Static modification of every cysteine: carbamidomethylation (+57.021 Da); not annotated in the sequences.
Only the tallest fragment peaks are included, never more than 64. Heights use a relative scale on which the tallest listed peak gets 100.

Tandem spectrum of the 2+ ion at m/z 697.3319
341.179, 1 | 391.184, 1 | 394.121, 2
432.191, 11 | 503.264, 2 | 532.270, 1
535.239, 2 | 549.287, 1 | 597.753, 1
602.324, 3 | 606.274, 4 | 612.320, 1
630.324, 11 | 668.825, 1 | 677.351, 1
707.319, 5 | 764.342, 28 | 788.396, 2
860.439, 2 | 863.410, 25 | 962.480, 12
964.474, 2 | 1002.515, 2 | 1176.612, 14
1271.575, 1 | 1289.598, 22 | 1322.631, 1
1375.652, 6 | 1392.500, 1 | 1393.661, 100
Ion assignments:
y3 391.184
b3 432.191
y5 535.239
y6 606.274
b5-18 612.320
b5 630.324
y12^2+ 668.825
y7 707.319
y8 764.342
b7 788.396
y9 863.410
y10 962.480
y11 1176.612
precursor 1393.661
Proposed peptides:
1. GCK[hydroxyisobutyryl]VVGTAGSDEK - fairly confident
Mass error: -4.5 ppm
Bond coverage: 9 of 12
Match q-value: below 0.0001
Order not shown by the fragments: G9-S10, D11-K13

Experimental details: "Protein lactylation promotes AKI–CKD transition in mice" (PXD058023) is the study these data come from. Species of origin: Mus musculus. Conditions of this sample: material: kidney. The peptides come from proteins digested with trypsin. MS/MS acquired on timsTOF Pro. The peak lists were processed by MaxQuant, which moves fragments of known charge to their 1+ m/z.